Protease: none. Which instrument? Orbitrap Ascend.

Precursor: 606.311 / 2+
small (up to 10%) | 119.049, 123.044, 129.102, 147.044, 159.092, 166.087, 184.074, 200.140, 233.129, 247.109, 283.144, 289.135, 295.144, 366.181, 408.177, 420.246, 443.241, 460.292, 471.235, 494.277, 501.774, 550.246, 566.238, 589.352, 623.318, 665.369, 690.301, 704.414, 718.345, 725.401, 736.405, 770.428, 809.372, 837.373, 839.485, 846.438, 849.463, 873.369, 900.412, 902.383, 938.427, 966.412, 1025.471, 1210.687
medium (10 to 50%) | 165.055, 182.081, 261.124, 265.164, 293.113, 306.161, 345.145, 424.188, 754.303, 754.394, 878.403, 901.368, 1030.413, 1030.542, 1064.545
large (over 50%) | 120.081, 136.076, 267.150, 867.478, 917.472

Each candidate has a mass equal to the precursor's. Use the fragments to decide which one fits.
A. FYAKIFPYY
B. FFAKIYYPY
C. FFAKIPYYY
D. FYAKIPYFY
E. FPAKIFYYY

Option C: FFAKIPYYY.

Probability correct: 99%
Peak identities: 182.081 (y1), 345.145 (y2), 718.345 (y5), 846.438 (y6), 917.472 (y7), 1064.545 (y8), 295.144 (b2), 366.181 (b3), 494.277 (b4), 704.414 (b6), 867.478 (b7), 1030.542 (b8), 589.352 (b5-18), 849.463 (b7-18), 267.150 (a2), 839.485 (a7), 200.140 (internal-AK), 233.129 (internal-PY-28), 261.124 (internal-PY), 424.188 (internal-PYY), 460.292 (internal-FAKI), 120.081 (imm F), 136.076 (imm Y)